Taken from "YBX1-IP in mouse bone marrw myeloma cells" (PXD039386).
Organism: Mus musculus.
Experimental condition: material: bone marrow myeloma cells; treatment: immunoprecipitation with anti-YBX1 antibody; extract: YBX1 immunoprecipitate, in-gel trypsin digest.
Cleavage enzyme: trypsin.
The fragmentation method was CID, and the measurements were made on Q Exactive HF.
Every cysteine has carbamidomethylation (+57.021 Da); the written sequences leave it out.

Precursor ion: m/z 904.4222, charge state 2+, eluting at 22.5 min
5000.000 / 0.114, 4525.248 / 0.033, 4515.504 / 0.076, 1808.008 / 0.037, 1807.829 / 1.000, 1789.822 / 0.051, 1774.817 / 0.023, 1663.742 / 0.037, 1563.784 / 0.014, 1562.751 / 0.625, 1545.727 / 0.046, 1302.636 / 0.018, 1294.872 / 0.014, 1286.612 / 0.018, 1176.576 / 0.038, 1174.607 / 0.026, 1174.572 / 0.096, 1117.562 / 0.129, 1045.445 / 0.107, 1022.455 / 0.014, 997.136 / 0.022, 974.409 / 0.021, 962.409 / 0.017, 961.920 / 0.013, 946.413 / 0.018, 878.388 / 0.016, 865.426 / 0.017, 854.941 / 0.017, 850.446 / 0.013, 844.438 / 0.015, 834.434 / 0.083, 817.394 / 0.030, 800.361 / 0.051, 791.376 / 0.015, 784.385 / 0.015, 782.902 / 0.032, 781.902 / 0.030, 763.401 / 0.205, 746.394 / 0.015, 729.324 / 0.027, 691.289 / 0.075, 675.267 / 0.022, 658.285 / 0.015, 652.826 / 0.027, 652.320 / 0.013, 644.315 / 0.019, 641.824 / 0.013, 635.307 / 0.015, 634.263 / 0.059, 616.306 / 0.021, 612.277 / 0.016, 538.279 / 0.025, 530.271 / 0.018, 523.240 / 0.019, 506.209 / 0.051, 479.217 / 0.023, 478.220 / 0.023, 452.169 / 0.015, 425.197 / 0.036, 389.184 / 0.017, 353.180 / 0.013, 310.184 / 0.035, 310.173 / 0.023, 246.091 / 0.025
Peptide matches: {"[Carbamyl]-MAPYQGPDAAPGALDYK": 0.90}
Modified residues: carbamylation on the N-terminus; Elemental formula: C80H118N20O26S; Share of listed intensity explained: 71%; Bond coverage: 10 of 16; Protein: Alpha-actinin-4 (Actn4, P57780); Taxon: Mus musculus; Neutral mass: 1806.830 Da
Ions assigned:
246.091 b2
310.173 y2
389.184 PYQ internal
425.197 y3
506.209 b4
538.279 y4
634.263 b5
658.285 PYQGPD internal
691.289 b6
763.401 y7
817.394 y16++
834.434 y8
946.413 a9
974.409 b9
1045.445 b10
1117.562 y11
1174.572 y12
1302.636 y13
1545.727 y15-NH3
1562.751 y15
1807.829 p